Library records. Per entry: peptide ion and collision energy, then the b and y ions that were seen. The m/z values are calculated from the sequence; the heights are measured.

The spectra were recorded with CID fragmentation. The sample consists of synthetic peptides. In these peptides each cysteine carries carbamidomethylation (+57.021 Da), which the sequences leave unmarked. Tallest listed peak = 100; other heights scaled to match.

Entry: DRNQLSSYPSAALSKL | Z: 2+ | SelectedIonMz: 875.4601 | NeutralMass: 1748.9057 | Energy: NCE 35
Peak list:
- 260.1969 -- 4 <y2>
- 272.1353 -- 1 <b2>
- 347.2289 -- 10 <y3>
- 386.1783 -- 1 <b3>
- 460.3130 -- 7 <y4>
- 475.2713 -- 1 <y9++>
- 482.7278 -- 1 <b8++>
- 514.2368 -- 5 <b4>
- 531.2542 -- 8 <b9++>
- 531.3501 -- 8 <y5>
- 562.3033 -- 1 <y11++>
- 574.7702 -- 1 <b10++>
- 602.3872 -- 6 <y6>
- 610.2888 -- 4 <b11++>
- 618.8453 -- 1 <y12++>
- 627.3209 -- 18 <b5>
- 645.8073 -- 11 <b12++>
- 682.8746 -- 1 <y13++>
- 689.4192 -- 4 <y7>
- 702.3493 -- 4 <b13++>
- 714.3529 -- 14 <b6>
- 739.8961 -- 1 <y14++>
- 745.8654 -- 4 <b14++>
- 786.4720 -- 54 <y8>
- 801.3849 -- 22 <b7>
- 809.9128 -- 10 <b15++>
- 817.9467 -- 81 <y15++>
- 949.5353 -- 9 <y9>
- 964.4483 -- 100 <b8>
- 1036.5674 -- 7 <y10>
- 1061.5011 -- 4 <b9>
- 1123.5994 -- 12 <y11>
- 1148.5331 -- 10 <b10>
- 1219.5702 -- 23 <b11>
- 1236.6835 -- 3 <y12>
- 1290.6073 -- 43 <b12>
- 1364.7421 -- 1 <y13>
- 1403.6914 -- 61 <b13>
- 1478.7849 -- 2 <y14>
- 1490.7234 -- 37 <b14>
- 1618.8184 -- 1 <b15>

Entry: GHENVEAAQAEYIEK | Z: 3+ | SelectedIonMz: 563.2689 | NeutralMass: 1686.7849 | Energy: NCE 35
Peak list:
- 195.0876 -- 1 <b2>
- 195.1234 -- 1 <y3++>
- 276.1554 -- 9 <y2>
- 333.6457 -- 4 <b6++>
- 341.1763 -- 1 <y5++>
- 369.1643 -- 25 <b7++>
- 376.6949 -- 2 <y6++>
- 389.2395 -- 11 <y3>
- 404.6828 -- 100 <b8++>
- 438.1732 -- 1 <b4>
- 440.7242 -- 30 <y7++>
- 468.7121 -- 57 <b9++>
- 476.2427 -- 21 <y8++>
- 504.2307 -- 85 <b10++>
- 511.7613 -- 11 <y9++>
- 537.2416 -- 12 <b5>
- 552.3028 -- 33 <y4>
- 568.7520 -- 2 <b11++>
- 576.2826 -- 1 <y10++>
- 650.2836 -- 19 <b12++>
- 666.2842 -- 25 <b6>
- 681.3454 -- 74 <y5>
- 706.8257 -- 26 <b13++>
- 737.3213 -- 30 <b7>
- 747.3596 -- 1 <y13++>
- 752.3825 -- 98 <y6>
- 771.3470 -- 54 <b14++>
- 808.3584 -- 20 <b8>
- 880.4411 -- 45 <y7>
- 936.4170 -- 2 <b9>
- 951.4782 -- 9 <y8>
- 1007.4541 -- 1 <b10>
- 1022.5153 -- 6 <y9>
- 1136.4967 -- 1 <b11>
- 1151.5579 -- 1 <y10>

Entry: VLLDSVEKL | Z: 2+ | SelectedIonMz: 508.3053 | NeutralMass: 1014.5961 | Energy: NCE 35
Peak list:
- 213.1598 -- 35 <b2>
- 260.1969 -- 7 <y2>
- 288.1736 -- 1 <y5++>
- 326.2438 -- 8 <b3>
- 389.2395 -- 5 <y3>
- 402.2291 -- 6 <y7++>
- 441.2708 -- 7 <b4>
- 442.7580 -- 22 <b8++>
- 458.7711 -- 3 <y8++>
- 488.3079 -- 4 <y4>
- 528.3028 -- 2 <b5>
- 575.3399 -- 10 <y5>
- 627.3712 -- 5 <b6>
- 690.3668 -- 27 <y6>
- 756.4138 -- 16 <b7>
- 803.4509 -- 100 <y7>
- 884.5088 -- 19 <b8>
- 916.5350 -- 5 <y8>

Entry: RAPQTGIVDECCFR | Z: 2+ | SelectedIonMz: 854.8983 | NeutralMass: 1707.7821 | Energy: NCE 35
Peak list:
- 322.1874 -- 2 <y2>
- 325.1983 -- 1 <b3>
- 412.2429 -- 1 <b8++>
- 453.2568 -- 2 <b4>
- 482.2180 -- 2 <y3>
- 493.1969 -- 1 <y7++>
- 534.2776 -- 1 <b10++>
- 554.3045 -- 2 <b5>
- 578.2497 -- 1 <y9++>
- 611.3260 -- 2 <b6>
- 614.2930 -- 1 <b11++>
- 642.2487 -- 25 <y4>
- 694.3083 -- 2 <b12++>
- 724.4100 -- 7 <b7>
- 741.3292 -- 3 <y12++>
- 767.8425 -- 1 <b13++>
- 771.2913 -- 100 <y5>
- 776.8478 -- 2 <y13++>
- 823.4785 -- 17 <b8>
- 886.3182 -- 5 <y6>
- 938.5054 -- 95 <b9>
- 985.3866 -- 4 <y7>
- 1067.5480 -- 18 <b10>
- 1098.4707 -- 3 <y8>
- 1155.4922 -- 6 <y9>
- 1227.5786 -- 3 <b11>
- 1256.5398 -- 5 <y10>
- 1384.5984 -- 1 <y11>
- 1387.6093 -- 4 <b12>
- 1481.6511 -- 16 <y12>
- 1534.6777 -- 5 <b13>
- 1552.6882 -- 8 <y13>

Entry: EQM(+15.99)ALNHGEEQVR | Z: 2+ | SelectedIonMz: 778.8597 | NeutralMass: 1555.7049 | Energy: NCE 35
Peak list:
- 258.1085 -- 2 <b2>
- 274.1874 -- 4 <y2>
- 402.2459 -- 16 <y3>
- 405.1439 -- 3 <b3>
- 427.7094 -- 3 <y7++>
- 476.1810 -- 5 <b4>
- 484.7309 -- 2 <y8++>
- 531.2885 -- 34 <y4>
- 541.2729 -- 3 <y9++>
- 576.7914 -- 5 <y10++>
- 578.2404 -- 1 <b10++>
- 589.2650 -- 11 <b5>
- 642.2697 -- 4 <b11++>
- 650.3091 -- 44 <y11++>
- 660.3311 -- 11 <y5>
- 691.8039 -- 1 <b12++>
- 703.3079 -- 6 <b6>
- 714.3384 -- 29 <y12++>
- 717.3526 -- 100 <y6>
- 840.3669 -- 25 <b7>
- 854.4115 -- 79 <y7>
- 897.3883 -- 5 <b8>
- 968.4544 -- 99 <y8>
- 1026.4309 -- 14 <b9>
- 1081.5385 -- 30 <y9>
- 1152.5756 -- 22 <y10>
- 1155.4735 -- 10 <b10>
- 1283.5321 -- 5 <b11>
- 1299.6110 -- 6 <y11>
- 1382.6005 -- 10 <b12>

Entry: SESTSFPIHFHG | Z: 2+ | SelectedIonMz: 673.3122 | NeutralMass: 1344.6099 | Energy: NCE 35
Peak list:
- 213.0982 -- 2 <y2>
- 217.0819 -- 4 <b2>
- 304.1139 -- 3 <b3>
- 354.1848 -- 1 <y6++>
- 360.1666 -- 4 <y3>
- 405.1616 -- 4 <b4>
- 427.7190 -- 2 <y7++>
- 471.2350 -- 4 <y8++>
- 492.1936 -- 2 <b5>
- 497.2256 -- 13 <y4>
- 521.7589 -- 5 <y9++>
- 565.2749 -- 45 <y10++>
- 567.2667 -- 3 <b10++>
- 610.3096 -- 4 <y5>
- 629.7962 -- 2 <y11++>
- 635.7962 -- 21 <b11++>
- 639.2620 -- 5 <b6>
- 707.3624 -- 100 <y6>
- 736.3148 -- 1 <b7>
- 849.3989 -- 2 <b8>
- 854.4308 -- 33 <y7>
- 941.4628 -- 23 <y8>
- 986.4578 -- 7 <b9>
- 1042.5105 -- 8 <y9>
- 1129.5425 -- 13 <y10>
- 1133.5262 -- 3 <b10>